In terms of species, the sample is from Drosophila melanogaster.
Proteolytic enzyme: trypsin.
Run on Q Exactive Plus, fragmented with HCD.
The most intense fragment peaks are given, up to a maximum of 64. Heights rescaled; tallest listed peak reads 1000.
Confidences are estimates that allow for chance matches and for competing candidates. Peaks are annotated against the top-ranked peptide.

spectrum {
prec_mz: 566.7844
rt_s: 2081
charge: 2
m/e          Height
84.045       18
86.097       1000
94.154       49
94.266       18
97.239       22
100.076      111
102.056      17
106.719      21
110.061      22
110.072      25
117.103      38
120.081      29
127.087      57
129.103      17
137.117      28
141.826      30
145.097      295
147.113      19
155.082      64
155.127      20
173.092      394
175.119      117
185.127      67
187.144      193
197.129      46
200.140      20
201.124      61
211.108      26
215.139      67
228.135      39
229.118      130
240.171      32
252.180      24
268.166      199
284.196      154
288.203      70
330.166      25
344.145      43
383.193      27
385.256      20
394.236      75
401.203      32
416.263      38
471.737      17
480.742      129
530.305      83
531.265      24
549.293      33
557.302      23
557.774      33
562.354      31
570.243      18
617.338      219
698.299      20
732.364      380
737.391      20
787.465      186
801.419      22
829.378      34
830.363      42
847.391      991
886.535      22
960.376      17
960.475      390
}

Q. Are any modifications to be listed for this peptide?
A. None.

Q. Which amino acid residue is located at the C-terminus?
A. Arginine, R.

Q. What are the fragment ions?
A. 84.05: immonium Q-NH3 | 86.10: immonium L/I | 145.10: a2 | 155.08: b2-H2O | 173.09: b2 | 175.12: y1 | 187.14: int TI-CO | 197.13: int TI-H2O | 201.12: int ID-CO | 215.14: int TI | 229.12: int ID | 268.17: b3-H2O | 288.20: y2 | 330.17: int TID | 344.15: int IDD | 383.19: b4-H2O | 401.20: b4 | 416.26: y3 | 471.74: y8-H2O++ | 480.74: y8++ | 530.31: y4 | 531.27: y9++ | 557.77: parent-H2O++ | 617.34: y5 | 732.36: y6 | 829.38: y7-H2O | 830.36: y7-NH3 | 847.39: y7 | 960.48: y8

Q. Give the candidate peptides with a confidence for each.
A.
- ATIDDSNQLR [very strong, 99%]

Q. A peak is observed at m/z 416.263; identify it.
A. Ion y3 is the peak at m/z 416.263: the last 3 residues (QLR), charge 1+.

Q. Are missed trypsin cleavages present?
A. The peptide contains none.

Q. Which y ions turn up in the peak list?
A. y1, y2, y3, y4, y5, y6, y7, y8 and y9.